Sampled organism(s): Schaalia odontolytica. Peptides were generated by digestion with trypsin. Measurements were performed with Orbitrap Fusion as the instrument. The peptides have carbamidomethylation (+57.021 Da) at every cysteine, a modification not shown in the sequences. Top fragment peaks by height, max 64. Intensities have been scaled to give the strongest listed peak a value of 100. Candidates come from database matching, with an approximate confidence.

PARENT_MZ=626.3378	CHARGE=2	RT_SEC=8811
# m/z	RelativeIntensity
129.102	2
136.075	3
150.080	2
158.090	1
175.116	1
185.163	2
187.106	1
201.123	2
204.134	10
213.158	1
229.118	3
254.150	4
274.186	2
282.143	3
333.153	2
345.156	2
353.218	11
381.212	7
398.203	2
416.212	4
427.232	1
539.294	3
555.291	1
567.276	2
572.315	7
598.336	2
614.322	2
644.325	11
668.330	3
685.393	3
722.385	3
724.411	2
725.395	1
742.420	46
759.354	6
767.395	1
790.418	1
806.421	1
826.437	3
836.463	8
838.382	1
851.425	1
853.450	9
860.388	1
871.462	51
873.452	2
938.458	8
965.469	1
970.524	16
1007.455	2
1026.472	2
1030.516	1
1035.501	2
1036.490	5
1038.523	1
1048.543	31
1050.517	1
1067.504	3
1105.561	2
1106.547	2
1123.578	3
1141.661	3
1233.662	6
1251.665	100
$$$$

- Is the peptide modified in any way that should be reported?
  Yes. Modification(s): cyclisation to pyroglutamate on the N-terminus.

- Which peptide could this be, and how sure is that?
  - [-17.0265]-QGIVEGLRPDGK [99%]

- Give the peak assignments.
  y2 204.13
y4 416.21
y5 572.32
y6 685.39
y7 742.42
y8 871.46
y9 970.52
b3 282.14
b4 381.21
b6 567.28
b8 836.46
b10 1048.54
b11 1105.56
y1-H2O 129.10
y2-NH3 187.11
y4-H2O 398.20
y5-NH3 555.29
y7-H2O 724.41
y7-NH3 725.40
y8-H2O 853.45
y8-H2O²⁺ 427.23
a3 254.15
a4 353.22
p 1251.67
internal IV-CO 185.16
internal VE-CO 201.12
internal IV 213.16
internal VE 229.12

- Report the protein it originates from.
  S-adenosylmethionine synthase (metK, A0A2X0UGE2), residues 165 to 176.